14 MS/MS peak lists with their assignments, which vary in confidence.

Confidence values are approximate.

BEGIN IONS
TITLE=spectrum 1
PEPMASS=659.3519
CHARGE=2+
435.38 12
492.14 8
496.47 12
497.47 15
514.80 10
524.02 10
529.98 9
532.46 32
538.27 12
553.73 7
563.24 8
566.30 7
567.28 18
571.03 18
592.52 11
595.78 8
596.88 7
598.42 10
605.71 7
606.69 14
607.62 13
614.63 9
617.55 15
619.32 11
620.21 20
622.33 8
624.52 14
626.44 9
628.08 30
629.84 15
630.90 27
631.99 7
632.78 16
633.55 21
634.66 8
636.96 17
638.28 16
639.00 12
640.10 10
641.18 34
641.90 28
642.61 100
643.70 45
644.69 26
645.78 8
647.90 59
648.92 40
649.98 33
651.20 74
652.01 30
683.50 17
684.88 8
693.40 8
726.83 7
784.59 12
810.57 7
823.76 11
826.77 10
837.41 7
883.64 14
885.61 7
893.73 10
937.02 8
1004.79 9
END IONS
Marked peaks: no assignments
Candidate: no confident match

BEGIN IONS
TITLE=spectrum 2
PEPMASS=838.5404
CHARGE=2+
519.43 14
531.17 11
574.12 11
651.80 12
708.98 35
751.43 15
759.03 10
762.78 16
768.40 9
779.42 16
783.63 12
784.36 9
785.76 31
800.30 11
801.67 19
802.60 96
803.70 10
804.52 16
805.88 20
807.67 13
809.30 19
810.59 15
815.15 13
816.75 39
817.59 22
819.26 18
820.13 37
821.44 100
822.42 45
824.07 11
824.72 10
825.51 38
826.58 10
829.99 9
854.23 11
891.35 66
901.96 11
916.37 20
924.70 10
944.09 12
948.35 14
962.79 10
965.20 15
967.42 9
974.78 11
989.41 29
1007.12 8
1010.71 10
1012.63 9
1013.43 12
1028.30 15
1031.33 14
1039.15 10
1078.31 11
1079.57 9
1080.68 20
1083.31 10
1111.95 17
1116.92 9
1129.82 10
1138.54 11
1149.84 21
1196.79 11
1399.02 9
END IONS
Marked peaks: no assignments
Candidate: unassigned

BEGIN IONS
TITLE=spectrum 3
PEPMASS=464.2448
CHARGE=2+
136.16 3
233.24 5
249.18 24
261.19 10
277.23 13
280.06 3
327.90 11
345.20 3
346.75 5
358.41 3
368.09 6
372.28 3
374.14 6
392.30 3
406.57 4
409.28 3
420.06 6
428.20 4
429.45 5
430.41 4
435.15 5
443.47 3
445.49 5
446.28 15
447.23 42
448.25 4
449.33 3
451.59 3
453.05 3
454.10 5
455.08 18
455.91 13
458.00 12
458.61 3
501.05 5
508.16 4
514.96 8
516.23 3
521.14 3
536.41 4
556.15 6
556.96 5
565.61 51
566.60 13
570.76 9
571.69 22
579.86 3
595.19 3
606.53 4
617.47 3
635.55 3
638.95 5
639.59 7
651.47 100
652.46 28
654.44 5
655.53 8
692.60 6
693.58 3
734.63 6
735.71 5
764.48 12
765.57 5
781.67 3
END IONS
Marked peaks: 249.18 a2+ | 277.23 b2+ | 372.28 y3-NH3+ | 392.30 b3+ | 455.08 precursor-H2O++ | 536.41 y4+ | 651.47 y5+ | 764.48 y6+ | 765.57 y6+ 13C
Candidate: YLDFLEK
Probability correct: 80%
Close rivals: none close

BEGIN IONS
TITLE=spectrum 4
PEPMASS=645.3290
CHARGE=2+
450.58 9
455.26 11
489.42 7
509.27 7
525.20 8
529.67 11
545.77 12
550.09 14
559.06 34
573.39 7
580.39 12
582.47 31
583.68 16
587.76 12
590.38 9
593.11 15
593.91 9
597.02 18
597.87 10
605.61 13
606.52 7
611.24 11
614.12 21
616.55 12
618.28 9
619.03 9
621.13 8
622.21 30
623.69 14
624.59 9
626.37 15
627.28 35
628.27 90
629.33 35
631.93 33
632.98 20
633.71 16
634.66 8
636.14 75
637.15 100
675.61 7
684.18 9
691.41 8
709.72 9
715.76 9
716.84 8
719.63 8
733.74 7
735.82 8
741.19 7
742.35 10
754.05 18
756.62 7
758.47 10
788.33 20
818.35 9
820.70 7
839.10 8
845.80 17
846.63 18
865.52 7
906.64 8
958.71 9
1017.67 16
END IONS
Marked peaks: no assignments
Candidate: no confident match

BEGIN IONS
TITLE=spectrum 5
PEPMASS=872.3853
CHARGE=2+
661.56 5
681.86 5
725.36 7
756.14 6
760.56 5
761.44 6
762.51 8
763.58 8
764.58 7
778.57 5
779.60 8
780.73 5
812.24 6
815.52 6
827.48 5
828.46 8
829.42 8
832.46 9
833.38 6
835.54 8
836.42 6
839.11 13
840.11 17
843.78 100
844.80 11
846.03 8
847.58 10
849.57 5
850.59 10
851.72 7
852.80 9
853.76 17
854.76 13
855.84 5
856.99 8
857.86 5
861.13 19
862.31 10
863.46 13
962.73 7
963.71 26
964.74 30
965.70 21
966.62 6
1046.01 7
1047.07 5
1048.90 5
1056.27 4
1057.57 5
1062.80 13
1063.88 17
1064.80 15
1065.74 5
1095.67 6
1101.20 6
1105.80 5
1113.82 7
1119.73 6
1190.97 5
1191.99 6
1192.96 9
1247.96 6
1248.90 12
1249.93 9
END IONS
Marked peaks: no assignments
Candidate: no reliable match

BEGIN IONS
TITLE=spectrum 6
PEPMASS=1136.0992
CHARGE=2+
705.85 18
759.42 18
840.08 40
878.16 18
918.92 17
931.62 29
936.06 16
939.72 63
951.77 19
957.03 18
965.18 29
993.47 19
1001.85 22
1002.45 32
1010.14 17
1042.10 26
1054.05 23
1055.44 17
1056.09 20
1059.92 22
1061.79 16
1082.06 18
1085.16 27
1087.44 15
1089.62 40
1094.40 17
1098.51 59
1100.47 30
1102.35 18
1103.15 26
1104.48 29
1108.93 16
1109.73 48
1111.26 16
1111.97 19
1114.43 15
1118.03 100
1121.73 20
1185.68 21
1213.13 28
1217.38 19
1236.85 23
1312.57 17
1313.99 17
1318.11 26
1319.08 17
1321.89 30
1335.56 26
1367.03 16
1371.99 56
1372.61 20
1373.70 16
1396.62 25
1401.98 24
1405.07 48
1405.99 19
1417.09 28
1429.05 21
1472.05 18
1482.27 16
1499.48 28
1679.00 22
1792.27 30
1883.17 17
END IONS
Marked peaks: no assignments
Candidate: none found

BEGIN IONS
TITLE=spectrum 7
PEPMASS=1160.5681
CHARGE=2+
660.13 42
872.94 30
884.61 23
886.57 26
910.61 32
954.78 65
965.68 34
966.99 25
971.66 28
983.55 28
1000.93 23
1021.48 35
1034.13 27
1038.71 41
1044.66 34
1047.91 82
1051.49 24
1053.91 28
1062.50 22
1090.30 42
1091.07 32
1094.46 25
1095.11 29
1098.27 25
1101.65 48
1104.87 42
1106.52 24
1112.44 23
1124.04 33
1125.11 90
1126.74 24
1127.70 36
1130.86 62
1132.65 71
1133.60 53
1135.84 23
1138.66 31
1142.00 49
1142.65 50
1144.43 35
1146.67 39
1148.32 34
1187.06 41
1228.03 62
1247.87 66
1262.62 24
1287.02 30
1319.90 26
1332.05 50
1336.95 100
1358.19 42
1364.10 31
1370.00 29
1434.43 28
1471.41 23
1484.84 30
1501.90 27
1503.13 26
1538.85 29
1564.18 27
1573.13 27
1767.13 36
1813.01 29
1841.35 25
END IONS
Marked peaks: 971.66 b10-H2O+ | 1125.11 y20++ | 1501.90 y13+
Candidate: AYNNADVAGLYTLAM[+15.9949]AIVDYR
Probability correct: 35%
Close rivals: PWHGM[+15.9949]NPMQVVGAVGFQHRR (confidence 10%)

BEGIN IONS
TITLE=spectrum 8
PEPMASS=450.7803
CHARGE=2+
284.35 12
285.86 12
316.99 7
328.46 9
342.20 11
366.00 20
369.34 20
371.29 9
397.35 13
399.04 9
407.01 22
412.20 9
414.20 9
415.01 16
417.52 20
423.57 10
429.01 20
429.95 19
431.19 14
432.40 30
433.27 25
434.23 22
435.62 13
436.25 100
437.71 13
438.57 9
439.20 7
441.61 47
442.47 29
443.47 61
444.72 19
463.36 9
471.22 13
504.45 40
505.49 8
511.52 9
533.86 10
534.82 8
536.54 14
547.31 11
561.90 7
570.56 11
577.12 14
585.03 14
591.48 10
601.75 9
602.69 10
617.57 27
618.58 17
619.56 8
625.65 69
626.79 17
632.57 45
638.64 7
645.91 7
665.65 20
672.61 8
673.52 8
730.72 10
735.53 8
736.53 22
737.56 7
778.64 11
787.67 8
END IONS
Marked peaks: 284.35 b3+ | 397.35 b4+ | 417.52 y3+ | 441.61 precursor-H2O++ | 504.45 y4+ | 505.49 y4+ 13C | 617.57 y5+ | 730.72 y6+ | 787.67 y7+
Candidate: LGLLSELR
Probability correct: 65%
Close rivals: none close

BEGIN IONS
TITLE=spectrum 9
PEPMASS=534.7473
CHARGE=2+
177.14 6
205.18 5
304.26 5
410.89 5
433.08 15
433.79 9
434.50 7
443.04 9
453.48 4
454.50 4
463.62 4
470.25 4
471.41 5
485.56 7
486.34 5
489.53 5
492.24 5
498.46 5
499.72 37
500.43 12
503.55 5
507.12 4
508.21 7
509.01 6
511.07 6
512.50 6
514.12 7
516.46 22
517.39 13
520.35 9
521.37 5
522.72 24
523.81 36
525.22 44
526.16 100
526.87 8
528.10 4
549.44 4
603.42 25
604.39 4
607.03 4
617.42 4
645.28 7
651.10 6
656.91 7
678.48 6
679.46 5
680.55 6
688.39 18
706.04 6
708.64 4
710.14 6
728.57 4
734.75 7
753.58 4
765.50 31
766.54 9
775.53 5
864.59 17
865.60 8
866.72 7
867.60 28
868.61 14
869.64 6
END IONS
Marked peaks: 205.18 b2+ | 304.26 b3+ | 433.08 y8++ | 520.35 b5+ | 526.16 precursor-H2O++ | 549.44 y5+ | 678.48 y6+ | 765.50 y7+ | 766.54 y7+ 13C | 864.59 y8+
Candidate: GFVSEEESGK
Probability correct: 35%
Close rivals: none close

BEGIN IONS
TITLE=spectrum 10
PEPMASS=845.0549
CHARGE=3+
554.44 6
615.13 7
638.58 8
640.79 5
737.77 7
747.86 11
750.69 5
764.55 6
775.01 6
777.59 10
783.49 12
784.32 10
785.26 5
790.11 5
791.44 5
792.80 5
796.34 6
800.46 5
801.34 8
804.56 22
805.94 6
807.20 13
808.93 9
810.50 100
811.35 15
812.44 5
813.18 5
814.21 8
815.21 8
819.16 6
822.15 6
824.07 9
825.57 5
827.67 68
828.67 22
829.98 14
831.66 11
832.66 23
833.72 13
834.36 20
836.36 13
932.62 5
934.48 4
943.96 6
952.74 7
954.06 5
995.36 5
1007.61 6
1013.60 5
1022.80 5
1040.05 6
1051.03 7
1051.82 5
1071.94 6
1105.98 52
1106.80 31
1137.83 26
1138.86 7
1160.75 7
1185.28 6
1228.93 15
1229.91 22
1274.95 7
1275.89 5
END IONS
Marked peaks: no assignments
Candidate: unknown

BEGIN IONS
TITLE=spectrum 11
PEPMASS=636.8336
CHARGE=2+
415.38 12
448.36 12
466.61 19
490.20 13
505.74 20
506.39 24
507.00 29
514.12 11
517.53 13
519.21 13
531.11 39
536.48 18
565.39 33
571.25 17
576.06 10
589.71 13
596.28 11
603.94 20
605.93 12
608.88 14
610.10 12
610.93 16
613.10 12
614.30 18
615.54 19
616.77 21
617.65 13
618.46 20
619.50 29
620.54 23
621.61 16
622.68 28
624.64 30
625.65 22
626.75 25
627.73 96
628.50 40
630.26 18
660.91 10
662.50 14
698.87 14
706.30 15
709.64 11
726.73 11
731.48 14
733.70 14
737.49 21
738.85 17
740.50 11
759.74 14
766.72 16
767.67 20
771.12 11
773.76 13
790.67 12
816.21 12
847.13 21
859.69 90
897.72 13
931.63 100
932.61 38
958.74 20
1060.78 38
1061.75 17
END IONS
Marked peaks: 448.36 y4+ | 531.11 y9++ | 627.73 precursor-H2O++ | 931.63 y8+ | 932.61 y8+ 13C | 1060.78 y9+ | 1061.75 y9+ 13C
Candidate: VIEPTWVDASR
Probability correct: 30%
Close rivals: none close

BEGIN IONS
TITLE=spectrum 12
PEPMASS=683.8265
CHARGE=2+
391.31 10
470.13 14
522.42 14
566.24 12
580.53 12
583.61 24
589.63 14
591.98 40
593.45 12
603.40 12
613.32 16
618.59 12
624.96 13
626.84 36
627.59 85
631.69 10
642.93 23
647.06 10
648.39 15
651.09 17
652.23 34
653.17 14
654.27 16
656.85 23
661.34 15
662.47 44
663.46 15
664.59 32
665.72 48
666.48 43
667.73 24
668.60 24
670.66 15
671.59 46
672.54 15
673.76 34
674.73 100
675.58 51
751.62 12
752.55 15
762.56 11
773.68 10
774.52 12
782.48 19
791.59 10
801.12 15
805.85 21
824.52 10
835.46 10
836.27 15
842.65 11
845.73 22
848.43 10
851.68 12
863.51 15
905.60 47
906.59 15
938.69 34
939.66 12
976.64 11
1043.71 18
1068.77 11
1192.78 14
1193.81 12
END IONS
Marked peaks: 591.98 y9++ | 627.59 y10++ | 662.47 y5+ | 663.46 y5+ 13C | 674.73 precursor-H2O++ | 905.60 y7+ | 906.59 y7+ 13C
Candidate: LANYNENEMLR
Probability correct: 75%
Close rivals: none close

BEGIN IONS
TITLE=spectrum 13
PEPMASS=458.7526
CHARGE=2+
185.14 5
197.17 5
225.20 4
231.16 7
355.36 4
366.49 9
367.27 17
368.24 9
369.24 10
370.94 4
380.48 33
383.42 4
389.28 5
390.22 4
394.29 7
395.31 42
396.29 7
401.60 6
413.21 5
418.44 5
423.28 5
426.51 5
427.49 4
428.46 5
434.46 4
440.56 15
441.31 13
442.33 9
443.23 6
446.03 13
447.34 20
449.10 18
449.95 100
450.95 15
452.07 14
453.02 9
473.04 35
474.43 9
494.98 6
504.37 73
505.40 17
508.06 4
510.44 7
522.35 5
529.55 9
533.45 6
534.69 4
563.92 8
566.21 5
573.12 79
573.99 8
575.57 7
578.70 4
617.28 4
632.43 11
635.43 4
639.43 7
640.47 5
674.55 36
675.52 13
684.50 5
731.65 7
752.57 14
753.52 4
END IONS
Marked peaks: 225.20 b2-H2O+ | 389.28 y3+ | 395.31 b4-H2O+ | 396.29 b4-H2O+ 13C | 413.21 b4+ | 449.95 precursor-H2O++ | 504.37 y4+ | 505.40 y4+ 13C | 617.28 y5+ | 639.43 b6-H2O+ | 674.55 y6+ | 675.52 y6+ 13C
Candidate: EIGLDELK
Probability correct: 90%
Close rivals: none close
Mods: none
Mass error: -0.7 ppm
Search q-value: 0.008

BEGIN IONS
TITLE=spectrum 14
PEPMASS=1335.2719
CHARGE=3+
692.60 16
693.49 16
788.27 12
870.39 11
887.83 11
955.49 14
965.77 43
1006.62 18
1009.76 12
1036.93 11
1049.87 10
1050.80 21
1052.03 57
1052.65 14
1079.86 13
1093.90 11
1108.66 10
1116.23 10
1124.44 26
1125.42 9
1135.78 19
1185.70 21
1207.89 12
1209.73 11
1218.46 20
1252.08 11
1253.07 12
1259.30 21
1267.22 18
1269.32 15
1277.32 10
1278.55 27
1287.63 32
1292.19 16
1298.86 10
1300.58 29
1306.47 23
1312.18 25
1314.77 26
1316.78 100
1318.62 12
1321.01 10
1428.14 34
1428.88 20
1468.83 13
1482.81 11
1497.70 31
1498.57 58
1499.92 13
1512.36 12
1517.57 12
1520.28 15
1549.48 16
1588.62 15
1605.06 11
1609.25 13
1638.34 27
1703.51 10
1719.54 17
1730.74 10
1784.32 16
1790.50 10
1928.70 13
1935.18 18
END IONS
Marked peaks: no assignments
Candidate: unknown

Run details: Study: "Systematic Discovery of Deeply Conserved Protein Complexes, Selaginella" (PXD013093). Material from Selaginella moellendorffii was analysed. Enzyme: trypsin. The instrument was Orbitrap Fusion Lumos. Fragments were measured at unit resolution, so match them within 0.5 m/z.